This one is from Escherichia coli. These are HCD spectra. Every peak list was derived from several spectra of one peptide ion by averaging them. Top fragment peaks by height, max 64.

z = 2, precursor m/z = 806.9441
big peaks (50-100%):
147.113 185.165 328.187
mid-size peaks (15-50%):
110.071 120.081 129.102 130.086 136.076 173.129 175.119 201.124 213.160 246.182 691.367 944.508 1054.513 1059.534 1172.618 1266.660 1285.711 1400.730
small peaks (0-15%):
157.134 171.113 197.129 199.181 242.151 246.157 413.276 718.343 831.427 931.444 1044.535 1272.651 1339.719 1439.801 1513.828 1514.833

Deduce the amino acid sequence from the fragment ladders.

The precursor's neutral mass is 1611.874 Da, given m/z 806.9441 and charge 2+.

Stepping through the y ions from the C-terminus, beginning from water plus a proton (19.018):
y1 147.113: +128.095 = K
y2 246.182: +99.069 = V
y 718.343: +472.161 = a gap, not read here
y 831.427: +113.084 = L/I
y 944.508: +113.081 = L/I
y 1059.534: +115.026 = D
y 1172.618: +113.084 = L/I
y 1285.711: +113.093 = L/I
y 1400.730: +115.019 = D
y 1513.828: +113.098 = L/I
Delta (MH+ - last y): 99.05 = V

b fragments, read from the N-terminus, starting with one proton (1.007):
b2 213.160: +212.153 = a gap consistent with L/I + V
b3 328.187: +115.027 = D
b 1266.660: +938.473 = a gap, not read here
Step from the last b ion to MH+ less water: 328.21 = a gap, not read here

From b 1266.660, y 718.343 and the neutral mass: 371.11 = a gap, not read here
From b 1266.660, y 246.182 and the neutral mass: 101.05 = T

Reading, N- to C-terminus: VLDLLDLL[371.11]TVK (unresolved stretches are given as masses). Any L could be I.

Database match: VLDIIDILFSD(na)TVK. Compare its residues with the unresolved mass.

371.11 = FSD(na) (calculated 371.109)
Calculated mass 1611.874 Da; observed 1611.874 Da.

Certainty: confident
Ion assignments:
mz,ion
185.17,a2
328.19,b3
147.11,y1
213.16,b2
1400.73,y12
120.08,immonium F
1059.53,y9
201.12,int TV
130.09,y1-NH3
129.10,y1-H2O
1266.66,b11
944.51,y8
1172.62,y10
1285.71,y11
173.13,int TV-CO
246.18,y2
831.43,y7
1514.83,y13 M+1
718.34,y6
1513.83,y13